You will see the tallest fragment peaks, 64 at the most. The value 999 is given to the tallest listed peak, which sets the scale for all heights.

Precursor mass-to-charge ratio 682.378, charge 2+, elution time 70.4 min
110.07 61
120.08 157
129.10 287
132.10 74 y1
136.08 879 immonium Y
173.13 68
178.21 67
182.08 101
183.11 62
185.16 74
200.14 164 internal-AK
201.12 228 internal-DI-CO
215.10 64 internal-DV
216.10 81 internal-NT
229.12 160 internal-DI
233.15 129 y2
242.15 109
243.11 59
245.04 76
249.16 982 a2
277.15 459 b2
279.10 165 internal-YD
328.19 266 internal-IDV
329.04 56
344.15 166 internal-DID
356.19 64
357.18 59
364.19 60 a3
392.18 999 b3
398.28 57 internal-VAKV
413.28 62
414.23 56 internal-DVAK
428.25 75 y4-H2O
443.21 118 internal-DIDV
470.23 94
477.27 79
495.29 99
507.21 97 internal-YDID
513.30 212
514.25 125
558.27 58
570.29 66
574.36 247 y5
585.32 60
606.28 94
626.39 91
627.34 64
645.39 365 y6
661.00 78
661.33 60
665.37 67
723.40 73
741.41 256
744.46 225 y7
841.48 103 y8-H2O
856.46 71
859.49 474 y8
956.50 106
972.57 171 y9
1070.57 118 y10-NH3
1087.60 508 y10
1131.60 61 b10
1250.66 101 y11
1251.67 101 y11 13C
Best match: LYDIDVAKVNTL, 99%
Intensity explained: 71% | Protein match: Large ribosomal subunit protein uL23 (RPL23A, P62750) | Position in protein: 116-127 | Taxon: Homo sapiens | Neutral mass: 1362.741 Da

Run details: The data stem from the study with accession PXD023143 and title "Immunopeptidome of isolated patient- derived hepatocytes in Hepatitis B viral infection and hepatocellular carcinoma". The sample is from Homo sapiens. Sample preparation did not include digestion with a protease. Acquisition: HCD on Orbitrap Fusion Lumos.